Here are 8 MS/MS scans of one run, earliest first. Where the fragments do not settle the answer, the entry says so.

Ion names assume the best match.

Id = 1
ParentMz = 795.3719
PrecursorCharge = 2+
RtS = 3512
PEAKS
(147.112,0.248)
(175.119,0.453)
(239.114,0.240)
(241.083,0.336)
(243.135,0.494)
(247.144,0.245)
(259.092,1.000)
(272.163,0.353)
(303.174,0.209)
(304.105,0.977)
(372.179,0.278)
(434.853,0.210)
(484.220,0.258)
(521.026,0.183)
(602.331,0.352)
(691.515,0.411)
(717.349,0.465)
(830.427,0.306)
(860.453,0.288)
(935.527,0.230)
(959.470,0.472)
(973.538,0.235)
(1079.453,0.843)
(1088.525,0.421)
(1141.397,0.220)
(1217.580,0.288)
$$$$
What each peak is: y1 +R at 175.12 | y2 +Q at 303.17 | y5 +EAV at 602.33 | y6 +D at 717.35 | y7 +L at 830.43 | y8 +E at 959.47 | y9 +E at 1088.53 | y10 +E at 1217.58 | b2 +EE at 259.09 | b3 +L at 372.18 | b2-H2O at 241.08 | int EL at 243.14
Best hit: EELEEELDEAVQR selected as M+1 [99%]
Elemental formula: C65H105N17O29

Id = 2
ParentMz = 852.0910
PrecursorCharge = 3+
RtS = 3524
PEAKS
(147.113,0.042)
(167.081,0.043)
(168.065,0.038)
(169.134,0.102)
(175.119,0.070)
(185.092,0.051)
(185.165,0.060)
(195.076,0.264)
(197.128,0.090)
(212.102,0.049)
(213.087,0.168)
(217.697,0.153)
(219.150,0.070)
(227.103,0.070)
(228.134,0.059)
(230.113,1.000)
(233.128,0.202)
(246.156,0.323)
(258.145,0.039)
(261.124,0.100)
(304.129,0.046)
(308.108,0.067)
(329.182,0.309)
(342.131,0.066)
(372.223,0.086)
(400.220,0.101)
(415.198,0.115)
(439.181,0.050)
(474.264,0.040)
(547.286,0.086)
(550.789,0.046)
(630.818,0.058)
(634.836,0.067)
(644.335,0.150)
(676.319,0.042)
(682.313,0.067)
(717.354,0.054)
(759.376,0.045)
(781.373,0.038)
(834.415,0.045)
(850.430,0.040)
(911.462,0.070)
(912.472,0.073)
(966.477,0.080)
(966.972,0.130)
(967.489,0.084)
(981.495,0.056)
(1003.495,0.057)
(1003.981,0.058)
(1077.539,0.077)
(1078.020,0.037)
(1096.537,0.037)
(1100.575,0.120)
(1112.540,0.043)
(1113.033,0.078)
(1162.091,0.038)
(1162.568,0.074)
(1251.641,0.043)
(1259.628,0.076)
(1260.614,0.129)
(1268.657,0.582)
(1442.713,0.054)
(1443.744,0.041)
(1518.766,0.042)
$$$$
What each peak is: y1 +K at 147.11 | y4 +AQQ at 474.26 | y6 +NE at 717.35 | y10 at 1100.58 | y10^2+ at 550.79 | y12 +PA at 1268.66 | y12^2+ at 634.84 | y18^2+ at 1003.50 | y20^2+ +AF at 1112.54 | y21^2+ +V at 1162.09 | b2 +TQ at 230.11 | b3 +V at 329.18 | b4 +A at 400.22 | b5 +F at 547.29 | y2-NH3 at 258.15 | y12-NH3 at 1251.64 | b2-H2O at 212.10 | b2-NH3 at 213.09 | b18-H2O^2+ at 966.48 | b18-NH3^2+ at 966.97 | a4 at 372.22 | int QV at 228.13 | int FC[Carbamidomethyl] at 308.11 | y20^2+ iso1 at 1113.03
Best hit: TQVAFC[Carbamidomethyl]FSETIPAPTGKNEAQQK selected as M+2 [90%]
Elemental formula: C111H174N30O37S

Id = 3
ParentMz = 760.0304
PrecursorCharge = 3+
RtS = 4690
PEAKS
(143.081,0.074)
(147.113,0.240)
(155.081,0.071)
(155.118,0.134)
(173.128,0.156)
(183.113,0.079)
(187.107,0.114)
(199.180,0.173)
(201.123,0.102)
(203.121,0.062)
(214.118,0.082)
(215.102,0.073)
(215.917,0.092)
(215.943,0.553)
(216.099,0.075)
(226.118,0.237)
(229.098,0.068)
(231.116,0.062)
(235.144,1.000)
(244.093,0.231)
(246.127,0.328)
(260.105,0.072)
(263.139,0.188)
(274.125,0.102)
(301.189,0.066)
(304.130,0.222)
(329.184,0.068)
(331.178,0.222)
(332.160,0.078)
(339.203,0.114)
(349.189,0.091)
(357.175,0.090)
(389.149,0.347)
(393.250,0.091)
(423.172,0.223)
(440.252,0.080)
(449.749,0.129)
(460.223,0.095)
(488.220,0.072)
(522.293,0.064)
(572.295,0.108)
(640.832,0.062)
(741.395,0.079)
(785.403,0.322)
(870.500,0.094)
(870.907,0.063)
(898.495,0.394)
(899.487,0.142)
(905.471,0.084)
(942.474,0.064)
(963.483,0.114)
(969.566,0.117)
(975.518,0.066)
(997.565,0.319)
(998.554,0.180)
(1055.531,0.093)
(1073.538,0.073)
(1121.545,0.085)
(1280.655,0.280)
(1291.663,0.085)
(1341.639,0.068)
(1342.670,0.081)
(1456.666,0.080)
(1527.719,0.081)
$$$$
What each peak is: y1 +K at 147.11 | y3 +FV at 393.25 | y4 +E at 522.29 | y7 +HFV at 905.47 | y9 +SE at 1121.55 | y11 +GY at 1341.64 | y15^2+ at 870.91 | b2 +YV at 263.14 | b3 +C[Carbamidomethyl] at 423.17 | a2 at 235.14 | int C[Carbamidomethyl]LD at 389.15 | int VC[Carbamidomethyl]LD at 488.22
Best hit: YVC[Carbamidomethyl]LDVANGYSEHFVEFVK selected as M+2 [90%]
Elemental formula: C105H150N24O31S

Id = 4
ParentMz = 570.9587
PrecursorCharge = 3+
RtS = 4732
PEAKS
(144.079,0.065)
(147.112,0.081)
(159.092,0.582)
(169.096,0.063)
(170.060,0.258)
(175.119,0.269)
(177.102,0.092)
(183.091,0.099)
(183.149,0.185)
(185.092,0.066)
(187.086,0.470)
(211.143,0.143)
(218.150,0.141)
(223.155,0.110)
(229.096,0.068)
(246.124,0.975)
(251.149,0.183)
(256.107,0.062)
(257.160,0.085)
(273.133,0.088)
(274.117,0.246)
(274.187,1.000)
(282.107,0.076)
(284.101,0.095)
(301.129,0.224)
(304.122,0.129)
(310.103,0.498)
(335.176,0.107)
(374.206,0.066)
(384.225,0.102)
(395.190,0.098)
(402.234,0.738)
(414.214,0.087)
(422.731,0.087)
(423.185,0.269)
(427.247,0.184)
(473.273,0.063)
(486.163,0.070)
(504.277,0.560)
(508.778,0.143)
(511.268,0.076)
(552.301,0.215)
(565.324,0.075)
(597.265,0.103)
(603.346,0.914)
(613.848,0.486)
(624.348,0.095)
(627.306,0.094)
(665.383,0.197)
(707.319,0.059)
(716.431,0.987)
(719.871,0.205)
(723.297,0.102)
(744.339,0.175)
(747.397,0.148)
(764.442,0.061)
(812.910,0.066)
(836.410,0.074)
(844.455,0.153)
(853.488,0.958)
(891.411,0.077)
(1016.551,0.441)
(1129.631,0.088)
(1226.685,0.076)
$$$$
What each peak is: y1 +R at 175.12 | y2 +V at 274.19 | y4 +TE at 504.28 | y5 +V at 603.35 | y6 +L at 716.43 | y7 +H at 853.49 | y7^2+ at 427.25 | y8 +Y at 1016.55 | y8^2+ at 508.78 | y9 +L at 1129.63 | y9^2+ at 565.32 | y10 +P at 1226.69 | y10^2+ at 613.85 | b2 +SW at 274.12 | y2-NH3 at 257.16 | b2-H2O at 256.11 | a2 at 246.12 | int PL-CO at 183.15 | int PL at 211.14 | int HL-CO at 223.16 | int HL at 251.15 | int WN-CO at 273.13 | int WN at 301.13 | int PLY at 374.21 | int LYH at 414.21 | int PLYH at 511.27 | int PLYHL at 624.35 | imm. W at 159.09
Best hit: SWND[Dehydrated]PLYHLVTEVR [75%]; S[Dehydrated]WNDPLYHLVTEVR [10%]
The site of the modification is ambiguous.

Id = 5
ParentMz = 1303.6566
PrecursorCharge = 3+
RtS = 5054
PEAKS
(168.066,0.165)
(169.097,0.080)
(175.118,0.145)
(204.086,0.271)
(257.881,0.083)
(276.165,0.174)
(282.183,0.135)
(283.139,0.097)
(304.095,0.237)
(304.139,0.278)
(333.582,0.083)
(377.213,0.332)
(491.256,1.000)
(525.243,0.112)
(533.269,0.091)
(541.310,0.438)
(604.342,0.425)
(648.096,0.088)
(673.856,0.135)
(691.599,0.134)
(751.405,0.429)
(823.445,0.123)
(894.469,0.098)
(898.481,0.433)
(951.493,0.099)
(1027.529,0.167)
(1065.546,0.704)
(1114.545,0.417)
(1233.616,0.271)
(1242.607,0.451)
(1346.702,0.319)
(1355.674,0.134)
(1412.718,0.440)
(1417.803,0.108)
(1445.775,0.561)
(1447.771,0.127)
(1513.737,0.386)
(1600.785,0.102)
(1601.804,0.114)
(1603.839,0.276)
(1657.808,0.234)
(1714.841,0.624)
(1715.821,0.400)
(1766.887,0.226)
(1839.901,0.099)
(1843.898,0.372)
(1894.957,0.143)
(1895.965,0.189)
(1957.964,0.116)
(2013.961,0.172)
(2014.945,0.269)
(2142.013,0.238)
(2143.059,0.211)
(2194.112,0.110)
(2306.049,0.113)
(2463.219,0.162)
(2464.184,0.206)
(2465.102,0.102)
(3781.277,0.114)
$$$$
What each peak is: y1 +R at 175.12 | y2 +T at 276.17 | y3 +T at 377.21 | y4 +N at 491.26 | y5 +I at 604.34 | y6 +F at 751.41 | y7 +F at 898.48 | y8 +E at 1027.53 | y9 +S at 1114.55 | y10 +Q at 1242.61 | y11 +I at 1355.67 | y12 +G at 1412.72 | y13 +T at 1513.74 | y14 +S at 1600.79 | y15 +G at 1657.81 | y16 +G at 1714.84 | y17 +E at 1843.90 | y19 +GL at 2013.96 | y21 +GA at 2142.01 | y24 +SAY at 2463.22 | b5 at 541.31 | b8 +PGQ at 823.45 | b9 +A at 894.47 | b10 +G at 951.49 | b11 +N at 1065.55 | b11^2+ at 533.27 | b13 +PA at 1233.62 | b14 +L at 1346.70 | b14^2+ at 673.86 | b15 +V at 1445.78 | b17 +SA at 1603.84 | b18 +Y at 1766.89 | b20 +GA at 1894.96 | b23 +GLE at 2194.11 | y38-H2O^2+ at 1895.97 | int PA at 169.10 | int PGQ at 283.14
Best hit: VRVGEPGQAGNPALVSAYGAGLEGGSTGIQSEFFINTTR selected as M+1 [99%]
Elemental formula: C170H267N49O57

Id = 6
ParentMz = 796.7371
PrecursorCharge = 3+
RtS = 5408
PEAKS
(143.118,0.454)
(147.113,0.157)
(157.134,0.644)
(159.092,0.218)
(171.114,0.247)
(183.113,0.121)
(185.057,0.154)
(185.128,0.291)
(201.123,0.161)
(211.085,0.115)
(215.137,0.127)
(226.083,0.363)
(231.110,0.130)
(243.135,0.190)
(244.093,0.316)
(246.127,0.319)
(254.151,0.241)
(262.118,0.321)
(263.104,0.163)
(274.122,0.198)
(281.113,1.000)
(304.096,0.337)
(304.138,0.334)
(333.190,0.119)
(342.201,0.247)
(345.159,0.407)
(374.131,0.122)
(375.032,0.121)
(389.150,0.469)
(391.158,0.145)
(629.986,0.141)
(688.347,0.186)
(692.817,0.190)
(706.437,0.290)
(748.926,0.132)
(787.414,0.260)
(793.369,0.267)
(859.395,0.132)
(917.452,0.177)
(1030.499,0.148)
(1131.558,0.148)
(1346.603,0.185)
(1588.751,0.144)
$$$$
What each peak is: y1 +K at 147.11 | y5 at 688.35 | y6 +V at 787.41 | y8 +NE at 1030.50 | y9 +T at 1131.56 | y13 at 1588.75 | b2 +AL at 185.13 | b3 +C[Carbamidomethyl] at 345.16 | a2 at 157.13 | int LDL at 342.20 | int C[Carbamidomethyl]LD at 389.15
Best hit: ALC[Carbamidomethyl]LDLLELNTTNEVFEQHK selected as M+1 [90%]
Elemental formula: C104H167N27O35S

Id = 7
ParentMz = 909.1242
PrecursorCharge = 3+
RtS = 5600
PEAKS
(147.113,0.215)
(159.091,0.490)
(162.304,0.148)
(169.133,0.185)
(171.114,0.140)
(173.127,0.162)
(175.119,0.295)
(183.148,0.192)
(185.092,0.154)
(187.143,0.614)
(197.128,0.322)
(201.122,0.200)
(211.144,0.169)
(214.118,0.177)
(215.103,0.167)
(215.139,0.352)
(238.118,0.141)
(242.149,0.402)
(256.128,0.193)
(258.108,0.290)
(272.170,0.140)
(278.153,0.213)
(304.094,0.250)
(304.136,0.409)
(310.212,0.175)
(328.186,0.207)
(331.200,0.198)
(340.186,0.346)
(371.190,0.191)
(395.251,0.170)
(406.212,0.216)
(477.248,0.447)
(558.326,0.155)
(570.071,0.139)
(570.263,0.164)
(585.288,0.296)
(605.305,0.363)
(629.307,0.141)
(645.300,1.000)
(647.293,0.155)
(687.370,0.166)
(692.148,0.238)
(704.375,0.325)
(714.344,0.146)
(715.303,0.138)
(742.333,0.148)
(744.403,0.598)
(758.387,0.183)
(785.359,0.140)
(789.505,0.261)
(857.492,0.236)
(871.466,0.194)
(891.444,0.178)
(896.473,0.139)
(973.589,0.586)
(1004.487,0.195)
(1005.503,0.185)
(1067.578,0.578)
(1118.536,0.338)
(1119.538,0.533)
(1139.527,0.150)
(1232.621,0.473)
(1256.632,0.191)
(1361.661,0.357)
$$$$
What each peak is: y1 +K at 147.11 | y3 +PS at 331.20 | y6 +PGC[Carbamidomethyl] at 645.30 | y7 +L at 758.39 | y8 +L at 871.47 | y10 +PV at 1067.58 | b3 +ADA at 258.11 | imm. W at 159.09
Best hit: ADAQEDWTPGTAILTSPVLLPGC[Carbamidomethyl]PSK selected as M+1 [90%]
Elemental formula: C120H190N30O40S

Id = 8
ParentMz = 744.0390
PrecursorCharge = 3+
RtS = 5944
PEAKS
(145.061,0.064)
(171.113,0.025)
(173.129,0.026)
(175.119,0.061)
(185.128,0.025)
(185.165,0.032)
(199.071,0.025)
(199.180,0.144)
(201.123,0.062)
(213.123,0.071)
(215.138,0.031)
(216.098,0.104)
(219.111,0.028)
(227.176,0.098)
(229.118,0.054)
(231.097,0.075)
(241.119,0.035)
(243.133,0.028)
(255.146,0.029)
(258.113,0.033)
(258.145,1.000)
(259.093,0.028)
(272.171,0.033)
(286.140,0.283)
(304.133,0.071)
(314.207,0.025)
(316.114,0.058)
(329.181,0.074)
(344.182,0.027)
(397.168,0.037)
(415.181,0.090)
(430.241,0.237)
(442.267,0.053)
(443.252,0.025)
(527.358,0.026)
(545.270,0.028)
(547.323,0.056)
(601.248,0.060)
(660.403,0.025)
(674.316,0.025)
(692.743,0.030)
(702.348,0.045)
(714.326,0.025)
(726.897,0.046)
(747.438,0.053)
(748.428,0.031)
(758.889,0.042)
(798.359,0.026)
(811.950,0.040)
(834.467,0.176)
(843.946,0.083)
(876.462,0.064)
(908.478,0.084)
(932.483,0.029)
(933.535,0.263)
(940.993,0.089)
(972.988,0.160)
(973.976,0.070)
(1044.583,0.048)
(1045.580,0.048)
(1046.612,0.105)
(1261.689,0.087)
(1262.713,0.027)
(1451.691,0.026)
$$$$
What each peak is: y1 +R at 175.12 | y2 +P at 272.17 | y4 +GT at 430.24 | y5 +D at 545.27 | y6 +E at 674.32 | y12^2+ at 702.35 | y13^2+ +L at 758.89 | y15^2+ +GI at 843.95 | y16^2+ +E at 908.48 | y17^2+ +E at 972.99 | b2 +[Carbamidomethyl]-DL at 286.14 | b3 +E at 415.18 | b5 +EG at 601.25 | b6 +I at 714.33 | y2-NH3 at 255.15 | y13-CH4SO^2+ at 726.90 | y15-CH4SO^2+ at 811.95 | y17-CH4SO^2+ at 940.99 | b3-H2O at 397.17 | a1 at 145.06 | a2 at 258.15 | int GI at 171.11 | int LA at 185.13 | int IL-CO at 199.18 | int LE-CO at 215.14 | int IL at 227.18 | int EE-CO at 231.10 | int LE at 243.13 | int EE at 259.09 | int EEG at 316.11
Best hit: [Carbamidomethyl]-DLEEGILALM[Oxidation]RELEDGTPR [65%]; D[Carbamidomethyl]LEEGILALM[Oxidation]RELEDGTPR [5%]
The site of the modification is ambiguous.

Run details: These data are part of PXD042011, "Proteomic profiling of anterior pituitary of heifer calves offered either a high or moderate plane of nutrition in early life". The sample is from Bos taurus. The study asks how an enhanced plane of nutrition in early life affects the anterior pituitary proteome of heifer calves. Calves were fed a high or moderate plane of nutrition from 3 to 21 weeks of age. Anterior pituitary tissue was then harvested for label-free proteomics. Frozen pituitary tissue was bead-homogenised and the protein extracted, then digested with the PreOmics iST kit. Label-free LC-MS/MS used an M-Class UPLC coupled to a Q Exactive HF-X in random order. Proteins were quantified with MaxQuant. Experimental condition: material: anterior pituitary; time: 21 weeks of age. For digestion, trypsin was used. Tandem mass spectra were obtained by HCD.